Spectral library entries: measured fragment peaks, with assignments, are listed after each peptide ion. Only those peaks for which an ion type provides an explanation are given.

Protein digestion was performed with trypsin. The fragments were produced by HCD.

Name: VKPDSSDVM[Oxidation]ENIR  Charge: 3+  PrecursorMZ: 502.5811
158.091 6 y1-17
175.119 40 y1
228.171 34 b2
288.203 9 y2
300.119 17 int PDS
307.666 18 y5-64^2
339.664 22 y5^2
402.247 34 y3
531.289 100 y4
597.294 52 b6-17
601.244 7 int PDSSDV
607.785 30 y11-64^2
614.327 54 y5-64
639.783 22 y11^2
678.326 71 y5
713.394 10 y6-64
729.339 53 b7
828.409 25 b8
1066.482 16 y9
1117.514 7 y10-64
1181.496 8 y10
Confidence: 99%